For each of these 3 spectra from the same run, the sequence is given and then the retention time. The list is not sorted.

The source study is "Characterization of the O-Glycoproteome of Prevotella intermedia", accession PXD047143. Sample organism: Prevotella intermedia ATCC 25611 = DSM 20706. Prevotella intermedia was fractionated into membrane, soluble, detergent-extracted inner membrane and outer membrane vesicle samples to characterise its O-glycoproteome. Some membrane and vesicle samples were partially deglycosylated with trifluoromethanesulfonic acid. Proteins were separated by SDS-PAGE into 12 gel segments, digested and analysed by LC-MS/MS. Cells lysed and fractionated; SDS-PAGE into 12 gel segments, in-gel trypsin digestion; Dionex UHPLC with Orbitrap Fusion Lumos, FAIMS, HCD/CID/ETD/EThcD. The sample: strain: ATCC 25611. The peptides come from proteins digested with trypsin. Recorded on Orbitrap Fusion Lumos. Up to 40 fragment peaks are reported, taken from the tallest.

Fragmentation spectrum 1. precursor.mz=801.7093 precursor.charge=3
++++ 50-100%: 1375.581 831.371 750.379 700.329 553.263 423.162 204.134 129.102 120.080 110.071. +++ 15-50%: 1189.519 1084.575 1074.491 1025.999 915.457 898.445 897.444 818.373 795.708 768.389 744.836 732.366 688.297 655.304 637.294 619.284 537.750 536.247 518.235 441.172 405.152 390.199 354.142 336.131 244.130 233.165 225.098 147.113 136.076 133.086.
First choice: ESHSITIFIGEDDKMFYGEGK (99%)
Peak assignments: 147.113 = y1, 204.134 = y2, 390.199 = y4, 553.263 = y5, 700.329 = y6, 831.371 = y7, 1074.491 = y9, 537.750 = y9²⁺, 1189.519 = y10, 1375.581 = y12, 688.297 = y12²⁺, 744.836 = y13²⁺, 818.373 = y14²⁺, 354.142 = b3, 441.172 = b4, 655.304 = b6, 768.389 = b7, 915.457 = b8, 129.102 = y1-H2O, 336.131 = b3-H2O, 423.162 = b4-H2O, 536.247 = b5-H2O, 637.294 = b6-H2O, 750.379 = b7-H2O, 897.444 = b8-H2O, 795.708 = p-H2O³⁺, 225.098 = internal SH, 244.130 = internal DK, 110.071 = immonium H, 120.080 = immonium F, 136.076 = immonium Y
Eluted at 42.9 min

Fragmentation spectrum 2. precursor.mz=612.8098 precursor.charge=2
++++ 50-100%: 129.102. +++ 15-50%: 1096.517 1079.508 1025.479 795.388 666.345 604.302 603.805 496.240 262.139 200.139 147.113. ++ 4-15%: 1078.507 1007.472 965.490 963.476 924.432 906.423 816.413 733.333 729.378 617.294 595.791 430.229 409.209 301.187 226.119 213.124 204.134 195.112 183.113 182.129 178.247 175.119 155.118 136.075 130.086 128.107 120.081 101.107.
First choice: KATEQ(deam)GISFDK (99%)
Peak assignments: 147.113 = y1, 262.139 = y2, 409.209 = y3, 496.240 = y4, 666.345 = y6, 795.388 = y7, 924.432 = y8, 1025.479 = y9, 1096.517 = y10, 200.139 = b2, 301.187 = b3, 430.229 = b4, 729.378 = b7, 816.413 = b8, 963.476 = b9, 1078.507 = b10, 129.102 = y1-H2O, 130.086 = y1-NH3, 906.423 = y8-H2O, 1007.472 = y9-H2O, 182.129 = b2-H2O, 183.113 = b2-NH3, 101.107 = a1, 603.805 = p-H2O²⁺, 604.302 = p-NH3²⁺, 120.081 = immonium F, 1079.508 = b10 iso1
Eluted at 23.4 min

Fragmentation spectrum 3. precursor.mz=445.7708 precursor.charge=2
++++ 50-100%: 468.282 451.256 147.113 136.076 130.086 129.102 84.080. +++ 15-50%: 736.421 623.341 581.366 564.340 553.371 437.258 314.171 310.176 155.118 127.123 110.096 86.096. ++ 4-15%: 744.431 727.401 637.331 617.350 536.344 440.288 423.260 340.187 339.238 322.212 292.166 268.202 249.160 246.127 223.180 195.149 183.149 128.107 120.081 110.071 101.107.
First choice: (+26)-KLAEIYK (90%)
Peak assignments: 147.113 = y1, 310.176 = y2, 423.260 = y3, 623.341 = y5, 736.421 = y6, 155.118 = b1, 268.202 = b2, 339.238 = b3, 468.282 = b4, 581.366 = b5, 744.431 = b6, 129.102 = y1-H2O, 130.086 = y1-NH3, 292.166 = y2-H2O, 322.212 = b3-NH3, 451.256 = b4-NH3, 564.340 = b5-NH3, 727.401 = b6-NH3, 127.123 = a1, 440.288 = a4, 553.371 = a5, 437.258 = p-NH3²⁺, 314.171 = internal LAE, 84.080 = immonium K-NH3, 86.096 = immonium L/I, 101.107 = immonium K, 136.076 = immonium Y
Eluted at 28.7 min